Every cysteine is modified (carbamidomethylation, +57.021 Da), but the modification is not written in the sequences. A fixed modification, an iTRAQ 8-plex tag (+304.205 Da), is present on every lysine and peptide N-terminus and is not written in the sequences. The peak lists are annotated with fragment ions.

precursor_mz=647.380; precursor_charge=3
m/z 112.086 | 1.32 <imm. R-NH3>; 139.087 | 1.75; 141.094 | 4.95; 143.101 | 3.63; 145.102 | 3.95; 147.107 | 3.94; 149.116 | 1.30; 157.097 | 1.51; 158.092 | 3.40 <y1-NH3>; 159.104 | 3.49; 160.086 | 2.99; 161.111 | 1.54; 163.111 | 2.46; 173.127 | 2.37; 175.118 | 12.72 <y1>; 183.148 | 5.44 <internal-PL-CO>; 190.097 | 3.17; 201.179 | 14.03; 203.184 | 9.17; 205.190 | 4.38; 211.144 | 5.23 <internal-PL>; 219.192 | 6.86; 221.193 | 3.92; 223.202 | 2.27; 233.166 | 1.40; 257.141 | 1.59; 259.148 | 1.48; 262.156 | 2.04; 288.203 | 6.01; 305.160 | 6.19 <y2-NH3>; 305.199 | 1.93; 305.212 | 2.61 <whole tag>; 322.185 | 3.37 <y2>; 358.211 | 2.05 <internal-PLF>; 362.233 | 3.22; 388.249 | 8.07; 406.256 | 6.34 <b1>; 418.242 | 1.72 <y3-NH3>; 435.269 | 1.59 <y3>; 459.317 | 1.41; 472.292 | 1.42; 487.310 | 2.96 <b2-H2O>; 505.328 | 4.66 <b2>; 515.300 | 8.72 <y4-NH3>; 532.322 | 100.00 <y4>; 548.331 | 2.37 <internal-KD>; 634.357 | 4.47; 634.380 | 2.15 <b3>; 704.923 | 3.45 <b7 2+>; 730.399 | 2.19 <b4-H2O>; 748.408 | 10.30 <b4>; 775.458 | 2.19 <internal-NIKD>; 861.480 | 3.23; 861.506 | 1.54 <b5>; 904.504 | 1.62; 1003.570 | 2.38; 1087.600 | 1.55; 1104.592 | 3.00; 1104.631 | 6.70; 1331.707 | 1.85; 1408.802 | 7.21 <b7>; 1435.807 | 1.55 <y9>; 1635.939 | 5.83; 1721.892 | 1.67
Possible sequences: {"TVENIKDPLFR": "99%"}
Monoisotopic mass: 1939.1352 Da
Intensity explained: 59%
Source protein: Cytoplasmic dynein 1 heavy chain 1 (Dync1h1, Q9JHU4)
Measured neutral mass: 1939.118 Da

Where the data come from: Source species: Mus musculus. Recorded for this sample: material: cultured fibroblast cells; time: 24 h treatment; medium: DMEM with 10% fetal bovine serum; mixed in run: normal NIH-3T3 and Ras-transformed NIH-3T3 cells treated with vehicle (DMSO), geldanamycin, PU-H71 or pochoxime A. Proteolysis: trypsin. The instrument was TripleTOF 5600.